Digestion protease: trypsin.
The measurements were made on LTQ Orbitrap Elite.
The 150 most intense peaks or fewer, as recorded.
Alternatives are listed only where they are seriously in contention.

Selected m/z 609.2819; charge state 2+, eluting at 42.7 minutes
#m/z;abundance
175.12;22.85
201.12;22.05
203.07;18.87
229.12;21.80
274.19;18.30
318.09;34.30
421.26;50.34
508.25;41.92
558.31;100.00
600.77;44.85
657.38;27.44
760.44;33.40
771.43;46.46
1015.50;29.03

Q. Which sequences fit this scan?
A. SDDENVHFVR [99%]

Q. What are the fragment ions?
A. 175.12 y1, 274.19 y2, 421.26 y3, 558.31 y4, 657.38 y5, 771.43 y6, 1015.50 y8, 508.25 y8++, 203.07 b2, 318.09 b3, 600.77 precursor-NH3++

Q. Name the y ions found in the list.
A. y1, y2, y3, y4, y5, y6 and y8.

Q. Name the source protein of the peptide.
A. 60S ribosomal protein L6 (POCTA_138.1.T0300246, A0A8S1TX47, Paramecium octaurelia), residues 16 to 25 (shared; other genes: 1).

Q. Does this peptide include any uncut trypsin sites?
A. No missed sites.